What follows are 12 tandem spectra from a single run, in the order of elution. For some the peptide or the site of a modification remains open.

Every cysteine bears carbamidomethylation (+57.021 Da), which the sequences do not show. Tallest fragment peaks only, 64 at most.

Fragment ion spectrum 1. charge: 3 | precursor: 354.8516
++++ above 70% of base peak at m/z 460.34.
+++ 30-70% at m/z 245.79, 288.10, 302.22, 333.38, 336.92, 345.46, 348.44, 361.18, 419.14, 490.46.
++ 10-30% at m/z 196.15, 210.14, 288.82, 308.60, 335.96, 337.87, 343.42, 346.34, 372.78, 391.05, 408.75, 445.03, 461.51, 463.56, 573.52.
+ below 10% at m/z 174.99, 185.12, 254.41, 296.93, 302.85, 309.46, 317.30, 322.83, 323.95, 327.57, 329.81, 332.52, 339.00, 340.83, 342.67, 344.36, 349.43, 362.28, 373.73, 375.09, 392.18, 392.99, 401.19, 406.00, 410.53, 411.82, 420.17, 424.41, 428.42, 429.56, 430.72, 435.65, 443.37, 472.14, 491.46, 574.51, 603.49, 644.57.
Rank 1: HGSHAIVADR
How sure: very strong
PTMs: none
Precursor mass error: -3.4 ppm
Explained intensity: 44%
Order not shown by the fragments: G2-H4, A8-D9
Peak annotations: 460.34 is y4; 302.22 is b6++; 245.79 is b5++; 490.46 is b5; 361.18 is y3; 419.14 is b4; 573.52 is y5; 445.03 is b9++; 461.51 is y4 M+1; 463.56 is y9++; 210.14 is b4++; 420.17 is b4 M+1; 491.46 is b5 M+1; 603.49 is b6; 362.28 is y3 M+1; 644.57 is y6; 322.83 is y6++; 574.51 is y5 M+1

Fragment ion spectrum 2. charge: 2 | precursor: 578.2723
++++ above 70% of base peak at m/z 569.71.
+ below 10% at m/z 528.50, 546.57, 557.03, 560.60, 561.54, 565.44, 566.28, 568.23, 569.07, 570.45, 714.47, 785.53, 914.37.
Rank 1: QLEAGESEHR
How sure: strong
PTMs: none
Precursor mass error: -1.4 ppm
Explained intensity: 76%
Order not shown by the fragments: Q1-L2, E3-R10
Peak annotations: 569.71 is parent-H2O++; 914.37 is y8

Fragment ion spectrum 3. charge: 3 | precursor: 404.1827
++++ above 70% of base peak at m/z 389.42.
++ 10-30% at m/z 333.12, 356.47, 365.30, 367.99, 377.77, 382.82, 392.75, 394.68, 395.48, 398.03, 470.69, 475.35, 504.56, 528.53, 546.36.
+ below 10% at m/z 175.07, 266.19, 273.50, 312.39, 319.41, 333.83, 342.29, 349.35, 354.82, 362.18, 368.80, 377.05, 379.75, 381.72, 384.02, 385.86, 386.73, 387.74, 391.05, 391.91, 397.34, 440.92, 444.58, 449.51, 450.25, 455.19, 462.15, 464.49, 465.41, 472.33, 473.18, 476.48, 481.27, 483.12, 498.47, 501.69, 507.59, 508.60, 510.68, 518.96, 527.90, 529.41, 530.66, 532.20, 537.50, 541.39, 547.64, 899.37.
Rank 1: HQMMHAYHR
How sure: very strong
PTMs: none
Precursor mass error: -1.8 ppm
Explained intensity: 18%
Order not shown by the fragments: none
Peak annotations: 546.36 is y4; 333.12 is b5++; 475.35 is y3; 473.18 is y7++; 537.50 is y8++; 518.96 is b8++; 397.34 is b3; 342.29 is y5++; 312.39 is y2; 476.48 is y3 M+1; 450.25 is b7++; 899.37 is b7; 266.19 is b2

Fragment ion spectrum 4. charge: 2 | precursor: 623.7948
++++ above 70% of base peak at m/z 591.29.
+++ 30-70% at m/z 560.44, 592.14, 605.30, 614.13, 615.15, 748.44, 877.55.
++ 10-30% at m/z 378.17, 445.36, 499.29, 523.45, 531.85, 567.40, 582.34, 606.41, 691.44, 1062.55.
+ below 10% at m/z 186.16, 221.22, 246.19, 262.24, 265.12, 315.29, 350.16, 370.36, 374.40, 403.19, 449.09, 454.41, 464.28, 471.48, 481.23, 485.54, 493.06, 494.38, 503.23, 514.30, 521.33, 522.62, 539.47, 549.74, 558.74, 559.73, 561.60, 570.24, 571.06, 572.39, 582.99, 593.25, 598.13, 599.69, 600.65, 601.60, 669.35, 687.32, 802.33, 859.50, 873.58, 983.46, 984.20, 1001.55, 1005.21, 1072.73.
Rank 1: LAGQEGMDAQAR
How sure: very strong
PTMs: none
Precursor mass error: -1.7 ppm
Explained intensity: 40%
Order not shown by the fragments: G3-Q4
Peak annotations: 748.44 is y7; 877.55 is y8; 560.44 is y5; 531.85 is y10++; 445.36 is y4; 1062.55 is y10; 691.44 is y6; 499.29 is b5; 567.40 is y11++; 246.19 is y2; 983.46 is b10-H2O; 374.40 is y3; 802.33 is b8; 687.32 is b7; 859.50 is y8-H2O; 370.36 is b4; 1001.55 is b10; 1072.73 is b11; 873.58 is b9; 539.47 is b6-NH3; 669.35 is b7-H2O; 561.60 is y5 M+1; 481.23 is b5-H2O; 471.48 is a5

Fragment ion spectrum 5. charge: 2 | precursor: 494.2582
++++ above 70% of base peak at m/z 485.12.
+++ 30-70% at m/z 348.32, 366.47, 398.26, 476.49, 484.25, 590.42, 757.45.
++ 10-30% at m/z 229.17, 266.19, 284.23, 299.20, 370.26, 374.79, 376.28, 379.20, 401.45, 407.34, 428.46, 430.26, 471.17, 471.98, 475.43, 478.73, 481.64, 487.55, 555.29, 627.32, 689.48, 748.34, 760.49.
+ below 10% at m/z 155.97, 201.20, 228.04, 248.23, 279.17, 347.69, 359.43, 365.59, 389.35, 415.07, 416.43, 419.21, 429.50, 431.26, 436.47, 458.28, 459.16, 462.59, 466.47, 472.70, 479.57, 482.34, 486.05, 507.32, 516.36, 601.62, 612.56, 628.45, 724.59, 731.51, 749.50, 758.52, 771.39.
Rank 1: GAVAVVDGDGK
How sure: very strong
PTMs: none
Precursor mass error: -1.4 ppm
Explained intensity: 28%
Order not shown by the fragments: G1-V3, V6-D7, G8-K11
Peak annotations: 485.12 is parent-H2O++; 590.42 is y6; 398.26 is b5; 689.48 is y7; 760.49 is y8; 376.28 is y4; 299.20 is b4; 612.56 is b7; 228.04 is b3

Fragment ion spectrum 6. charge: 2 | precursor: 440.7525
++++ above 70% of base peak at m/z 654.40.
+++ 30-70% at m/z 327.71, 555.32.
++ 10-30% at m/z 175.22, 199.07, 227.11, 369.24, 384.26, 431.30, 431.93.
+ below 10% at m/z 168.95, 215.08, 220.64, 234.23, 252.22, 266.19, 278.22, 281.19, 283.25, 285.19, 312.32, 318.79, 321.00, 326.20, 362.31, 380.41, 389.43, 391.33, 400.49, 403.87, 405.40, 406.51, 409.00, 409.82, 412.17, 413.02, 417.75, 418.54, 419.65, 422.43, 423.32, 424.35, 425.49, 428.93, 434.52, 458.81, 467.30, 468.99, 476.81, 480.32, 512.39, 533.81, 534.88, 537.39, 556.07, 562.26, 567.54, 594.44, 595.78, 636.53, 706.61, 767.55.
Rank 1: LLVDAGHR
How sure: very strong
PTMs: none
Precursor mass error: -2.5 ppm
Explained intensity: 72%
Order not shown by the fragments: G6-H7
Peak annotations: 654.40 is y6; 555.32 is y5; 327.71 is y6++; 227.11 is b2; 199.07 is a2; 431.93 is parent-H2O++; 369.24 is y3; 384.26 is y7++; 175.22 is y1; 706.61 is b7; 326.20 is b3; 537.39 is y5-H2O; 767.55 is y7; 512.39 is b5; 220.64 is y4++

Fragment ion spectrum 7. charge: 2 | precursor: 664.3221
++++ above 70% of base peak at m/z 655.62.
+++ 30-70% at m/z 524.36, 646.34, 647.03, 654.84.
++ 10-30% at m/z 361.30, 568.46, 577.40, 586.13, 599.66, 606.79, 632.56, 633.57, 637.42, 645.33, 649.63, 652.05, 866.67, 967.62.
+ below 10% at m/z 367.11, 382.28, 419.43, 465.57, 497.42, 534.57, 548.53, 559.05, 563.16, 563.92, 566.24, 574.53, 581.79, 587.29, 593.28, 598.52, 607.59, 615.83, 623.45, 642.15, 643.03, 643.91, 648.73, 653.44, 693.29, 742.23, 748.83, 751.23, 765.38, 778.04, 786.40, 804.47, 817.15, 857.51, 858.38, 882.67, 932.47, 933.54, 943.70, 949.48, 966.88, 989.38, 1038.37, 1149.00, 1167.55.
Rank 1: GVGM(ox)TTQIYADR
How sure: very strong
PTMs: oxidation on M4
Precursor mass error: +4.4 ppm
Explained intensity: 32%
Order not shown by the fragments: G1-M4, T6-Q7, Y9-R12
Peak annotations: 655.62 is parent-H2O++; 524.36 is y4; 967.62 is y8; 866.67 is y7; 637.42 is y5; 361.30 is y3 or b4; 577.40 is y10-H2O++; 804.47 is b8; 786.40 is b8-H2O

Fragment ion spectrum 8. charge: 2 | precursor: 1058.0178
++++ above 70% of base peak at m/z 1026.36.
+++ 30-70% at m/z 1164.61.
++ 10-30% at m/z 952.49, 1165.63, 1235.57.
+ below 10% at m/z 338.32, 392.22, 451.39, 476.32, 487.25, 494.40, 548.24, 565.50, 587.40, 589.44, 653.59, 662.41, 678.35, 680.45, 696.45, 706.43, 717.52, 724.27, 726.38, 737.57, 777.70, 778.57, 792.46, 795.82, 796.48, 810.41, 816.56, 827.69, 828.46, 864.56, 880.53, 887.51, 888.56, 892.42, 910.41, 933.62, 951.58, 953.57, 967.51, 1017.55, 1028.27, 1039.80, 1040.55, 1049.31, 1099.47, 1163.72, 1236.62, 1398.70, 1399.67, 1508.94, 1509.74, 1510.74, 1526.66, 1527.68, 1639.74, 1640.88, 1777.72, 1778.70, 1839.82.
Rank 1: KM(ox)TVIQYAPDSQQAAEYR
How sure: very strong
PTMs: oxidation on M2
Precursor mass error: +5.1 ppm
Explained intensity: 43%
Order not shown by the fragments: K1-V4, P9-D10, S11-E16, Y17-R18
Peak annotations: 1164.61 is y10; 952.49 is y8; 1235.57 is y11; 1165.63 is y10 M+1; 1163.72 is b10; 1398.70 is y12; 951.58 is b8; 1236.62 is y11 M+1; 1639.74 is y14; 1399.67 is y12 M+1; 953.57 is y8 M+1; 1526.66 is y13; 880.53 is b7; 1509.74 is y13-NH3; 1049.31 is parent-H2O++; 1527.68 is y13 M+1; 1640.88 is y14 M+1; 1510.74 is y13-NH3 M+1; 338.32 is y2; 717.52 is b6; 589.44 is b5; 476.32 is b4

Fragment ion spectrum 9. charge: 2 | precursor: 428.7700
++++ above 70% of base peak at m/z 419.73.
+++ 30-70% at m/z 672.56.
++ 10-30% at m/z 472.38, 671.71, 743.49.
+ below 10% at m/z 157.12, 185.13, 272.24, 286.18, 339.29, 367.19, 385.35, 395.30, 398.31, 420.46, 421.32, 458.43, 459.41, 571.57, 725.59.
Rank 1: LASVTIPR
How sure: strong
PTMs: none
Precursor mass error: +8.9 ppm
Explained intensity: 79%
Order not shown by the fragments: S3-T5, I6-R8
Peak annotations: 419.73 is parent-H2O++; 672.56 is y6; 743.49 is y7; 472.38 is b5; 185.13 is b2; 385.35 is y3; 725.59 is y7-H2O

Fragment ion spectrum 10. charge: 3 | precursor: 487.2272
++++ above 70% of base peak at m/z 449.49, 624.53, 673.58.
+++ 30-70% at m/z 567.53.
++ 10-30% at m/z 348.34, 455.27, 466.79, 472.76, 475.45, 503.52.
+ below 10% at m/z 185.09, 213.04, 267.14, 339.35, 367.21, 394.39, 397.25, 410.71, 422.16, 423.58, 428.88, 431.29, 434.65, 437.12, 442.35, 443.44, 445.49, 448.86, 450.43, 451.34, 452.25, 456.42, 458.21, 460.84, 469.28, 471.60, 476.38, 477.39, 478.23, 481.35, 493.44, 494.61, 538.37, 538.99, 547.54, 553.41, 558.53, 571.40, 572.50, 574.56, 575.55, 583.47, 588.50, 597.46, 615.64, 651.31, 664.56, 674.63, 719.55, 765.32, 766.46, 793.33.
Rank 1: LVNGDWCPVWDV
How sure: weak
Peak annotations: 213.04 is b2; 367.21 is b4-NH3; 185.09 is a2

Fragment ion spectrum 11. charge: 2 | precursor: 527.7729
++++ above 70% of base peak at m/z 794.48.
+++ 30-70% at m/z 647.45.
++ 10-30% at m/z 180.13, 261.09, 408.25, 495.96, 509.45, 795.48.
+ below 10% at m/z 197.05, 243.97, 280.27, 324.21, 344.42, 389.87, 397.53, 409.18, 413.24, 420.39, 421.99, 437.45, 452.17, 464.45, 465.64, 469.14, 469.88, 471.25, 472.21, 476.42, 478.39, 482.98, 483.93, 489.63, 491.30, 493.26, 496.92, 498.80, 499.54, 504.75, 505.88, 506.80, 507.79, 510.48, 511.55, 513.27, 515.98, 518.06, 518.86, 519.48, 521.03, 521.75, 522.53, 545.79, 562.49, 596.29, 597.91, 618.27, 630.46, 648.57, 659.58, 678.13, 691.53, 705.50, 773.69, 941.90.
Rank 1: LM(ox)FPIFDR
How sure: very strong
PTMs: oxidation on M2
Precursor mass error: -0.5 ppm
Explained intensity: 48%
Order not shown by the fragments: L1-M2, P4-I5, F6-R8
Peak annotations: 794.48 is y6; 647.45 is y5; 408.25 is b3; 261.09 is b2; 795.48 is y6 M+1; 648.57 is y5 M+1; 437.45 is y3; 618.27 is b5; 409.18 is b3 M+1; 630.46 is y5-NH3

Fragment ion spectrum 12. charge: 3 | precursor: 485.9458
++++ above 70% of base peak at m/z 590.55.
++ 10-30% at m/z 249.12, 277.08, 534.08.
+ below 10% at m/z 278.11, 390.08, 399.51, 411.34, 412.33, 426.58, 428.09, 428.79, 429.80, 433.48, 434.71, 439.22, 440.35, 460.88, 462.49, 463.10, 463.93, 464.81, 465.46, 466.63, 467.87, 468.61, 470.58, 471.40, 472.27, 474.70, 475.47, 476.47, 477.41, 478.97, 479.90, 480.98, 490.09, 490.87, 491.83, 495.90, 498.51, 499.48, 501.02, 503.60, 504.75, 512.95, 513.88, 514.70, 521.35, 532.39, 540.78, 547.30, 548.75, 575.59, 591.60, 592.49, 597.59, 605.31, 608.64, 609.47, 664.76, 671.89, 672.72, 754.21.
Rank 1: LYIAAGISGAVQHR
How sure: very strong
PTMs: none
Precursor mass error: +11.1 ppm
Explained intensity: 54%
Order not shown by the fragments: A5-R14
Peak annotations: 590.55 is y12++; 534.08 is y11++; 277.08 is b2; 249.12 is a2; 498.51 is y10++; 671.89 is y13++

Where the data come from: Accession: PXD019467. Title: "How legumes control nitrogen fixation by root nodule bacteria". Sample: Rhizobium johnstonii 3841. Bacteroids (Percoll-purified from pea nodules) mixed 1:1 by protein with 15N-labelled AMS-succinate cultures; methanol-chloroform precipitation, SDS-PAGE, 12-15 gel slices, in-gel trypsin digestion; nanoAcquity C18 nanoLC, LTQ-Orbitrap, top-5 CID data-dependent. Enzyme: trypsin. The peptide ions were fragmented by CID; the mass spectrometer was LTQ Orbitrap. Fragment tolerance: 0.5 m/z.